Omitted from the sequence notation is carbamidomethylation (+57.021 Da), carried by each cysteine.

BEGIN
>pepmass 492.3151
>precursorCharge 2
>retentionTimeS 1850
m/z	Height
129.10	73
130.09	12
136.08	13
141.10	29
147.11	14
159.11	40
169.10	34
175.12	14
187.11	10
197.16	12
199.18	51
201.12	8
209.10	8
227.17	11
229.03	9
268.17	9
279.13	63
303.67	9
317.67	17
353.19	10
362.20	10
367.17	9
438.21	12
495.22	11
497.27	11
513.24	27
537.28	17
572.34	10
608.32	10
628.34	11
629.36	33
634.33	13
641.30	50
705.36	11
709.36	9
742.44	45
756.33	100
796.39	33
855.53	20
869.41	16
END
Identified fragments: 129.10 = y1-H2O | 130.09 = y1-NH3 | 147.11 = y1 | 362.20 = y3 | 572.34 = y5 | 629.36 = y6 | 742.44 = y7 | 855.53 = y8
Ranked matches:
1) KLLGPISQK 99%
Modified residues: none
Monoisotopic mass: 982.6175 Da
Cleavages seen: 6 of 8
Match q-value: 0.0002
From protein: Histone deacetylase 5 (HDAC5, Q9UQL6)
Position in protein: 766-774

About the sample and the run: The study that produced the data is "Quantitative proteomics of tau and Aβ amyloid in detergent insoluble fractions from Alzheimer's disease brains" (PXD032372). This one is from Homo sapiens. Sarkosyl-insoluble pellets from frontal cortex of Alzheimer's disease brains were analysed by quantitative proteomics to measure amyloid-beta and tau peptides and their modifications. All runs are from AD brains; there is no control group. Conditions of this sample: material: frontal cortex; clinical group: Alzheimer's disease. Proteolysis: trypsin. Instrument used: Orbitrap Eclipse. Fragmentation used: HCD.